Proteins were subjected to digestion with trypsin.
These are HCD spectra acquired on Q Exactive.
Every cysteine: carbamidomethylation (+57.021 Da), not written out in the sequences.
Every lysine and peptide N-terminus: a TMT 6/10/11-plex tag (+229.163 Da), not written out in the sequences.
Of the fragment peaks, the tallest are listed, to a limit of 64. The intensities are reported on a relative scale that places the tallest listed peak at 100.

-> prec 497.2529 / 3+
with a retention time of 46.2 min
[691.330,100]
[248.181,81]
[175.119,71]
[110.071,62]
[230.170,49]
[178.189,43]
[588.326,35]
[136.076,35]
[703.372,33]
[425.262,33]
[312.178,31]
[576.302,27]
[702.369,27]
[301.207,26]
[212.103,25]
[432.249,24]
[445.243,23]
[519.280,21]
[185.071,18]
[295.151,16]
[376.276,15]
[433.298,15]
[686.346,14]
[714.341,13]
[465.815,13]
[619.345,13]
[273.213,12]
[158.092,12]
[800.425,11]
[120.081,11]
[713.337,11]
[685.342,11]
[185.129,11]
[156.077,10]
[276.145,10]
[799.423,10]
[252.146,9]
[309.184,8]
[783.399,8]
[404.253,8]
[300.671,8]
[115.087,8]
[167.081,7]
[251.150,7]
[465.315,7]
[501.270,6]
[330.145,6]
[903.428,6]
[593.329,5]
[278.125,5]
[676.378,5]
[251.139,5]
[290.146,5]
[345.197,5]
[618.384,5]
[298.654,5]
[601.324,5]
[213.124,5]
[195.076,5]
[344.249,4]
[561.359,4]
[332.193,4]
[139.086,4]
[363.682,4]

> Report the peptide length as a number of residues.
11 residues in total.

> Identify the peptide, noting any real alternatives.
AMSGDPNYLHR (very strong)

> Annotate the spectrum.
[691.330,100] [b5]
[248.181,81] [?]
[175.119,71] [y1]
[110.071,62] [immonium H]
[230.170,49] [whole tag]
[178.189,43] [?]
[588.326,35] [y4]
[136.076,35] [immonium Y]
[703.372,33] [?]
[425.262,33] [y3]
[312.178,31] [y2]
[576.302,27] [b4]
[702.369,27] [y5]
[301.207,26] [b1]
[212.103,25] [int PN]
[432.249,24] [b2]
[445.243,23] [?]
[519.280,21] [b3]
[185.071,18] [?]
[295.151,16] [y2-17]
[376.276,15] [?]
[433.298,15] [?]
[686.346,14] [?]
[714.341,13] [?]
[465.815,13] [?]
[619.345,13] [?]
[273.213,12] [a1]
[158.092,12] [y1-17]
[800.425,11] [?]
[120.081,11] [?]
[713.337,11] [?]
[685.342,11] [y5-17]
[185.129,11] [?]
[156.077,10] [?]
[276.145,10] [?]
[799.423,10] [y6]
[252.146,9] [?]
[309.184,8] [?]
[783.399,8] [?]
[404.253,8] [a2]
[300.671,8] [?]
[115.087,8] [?]
[167.081,7] [?]
[251.150,7] [int LH]
[465.315,7] [?]
[501.270,6] [b3-18]
[330.145,6] [?]
[903.428,6] [?]
[593.329,5] [?]
[278.125,5] [?]
[676.378,5] [?]
[251.139,5] [?]
[290.146,5] [?]
[345.197,5] [?]
[618.384,5] [?]
[298.654,5] [?]
[601.324,5] [?]
[213.124,5] [?]
[195.076,5] [?]
[344.249,4] [?]
[561.359,4] [?]
[332.193,4] [?]
[139.086,4] [?]
[363.682,4] [?]